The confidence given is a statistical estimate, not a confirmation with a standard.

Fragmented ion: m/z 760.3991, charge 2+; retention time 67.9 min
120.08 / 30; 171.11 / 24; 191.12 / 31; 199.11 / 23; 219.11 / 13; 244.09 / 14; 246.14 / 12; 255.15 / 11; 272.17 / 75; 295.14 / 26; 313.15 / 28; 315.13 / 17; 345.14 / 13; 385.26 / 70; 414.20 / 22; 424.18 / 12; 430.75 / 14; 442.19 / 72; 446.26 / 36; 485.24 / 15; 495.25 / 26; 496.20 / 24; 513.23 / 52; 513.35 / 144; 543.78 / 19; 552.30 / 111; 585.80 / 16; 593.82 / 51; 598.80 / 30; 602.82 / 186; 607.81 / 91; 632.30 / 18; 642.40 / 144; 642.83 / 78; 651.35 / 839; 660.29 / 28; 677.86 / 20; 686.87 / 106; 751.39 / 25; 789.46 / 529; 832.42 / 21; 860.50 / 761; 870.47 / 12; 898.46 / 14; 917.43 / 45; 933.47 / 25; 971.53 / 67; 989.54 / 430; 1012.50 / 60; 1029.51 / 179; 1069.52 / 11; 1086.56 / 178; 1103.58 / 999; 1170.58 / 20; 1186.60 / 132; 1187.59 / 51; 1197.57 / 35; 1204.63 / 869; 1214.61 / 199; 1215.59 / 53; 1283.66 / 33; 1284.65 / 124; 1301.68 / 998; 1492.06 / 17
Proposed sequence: FAPTNEAFEKLPR (confidence 0.99)
Formula: C70H106N18O20 | Monoisotopic mass: 1518.7831 Da | Precursor error: +0.4 ppm | Backbone bonds with an ion: 10 of 12 | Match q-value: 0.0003 | From protein: Periostin (Postn, Q62009) | Position in protein: 274-286 | Taxon: Mus musculus | Cleavage: one end was not made by the enzyme
Assigned peaks: y2 at 272.17; y3 at 385.26; y4 at 513.35; y6 at 789.46; y7 at 860.50; y7++ at 430.75; y8 at 989.54; y9 at 1103.58; y9++ at 552.30; y10 at 1204.63; y10++ at 602.82; y11 at 1301.68; y11++ at 651.35; y12++ at 686.87; b2 at 219.11; b6 at 660.29; y2-NH3 at 255.15; y8-H2O at 971.53; y9-NH3 at 1086.56; y9-NH3++ at 543.78; y10-H2O++ at 593.82; y11-H2O at 1283.66; y11-NH3 at 1284.65; y11-NH3++ at 642.83; y12-H2O++ at 677.86; a2 at 191.12; a6 at 632.30; prec-H2O++ at 751.39; internal PT-CO at 171.11; internal PT at 199.11; internal NE at 244.09; internal PTN-H2O at 295.14; internal PTN at 313.15; internal NEA at 315.13; internal TNE at 345.14; internal PTNE at 442.19; internal PTNEA at 513.23; imm(F) at 120.08

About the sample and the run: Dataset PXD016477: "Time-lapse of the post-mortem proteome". Derived from Mus musculus. The sample: strain: CBB6F1; material: mandible (dentary); genotype: wild type; treatment: post-mortem at 21 °C; time: 24 h post-mortem. The digesting enzyme was trypsin. Mass spectrometer used: Q Exactive.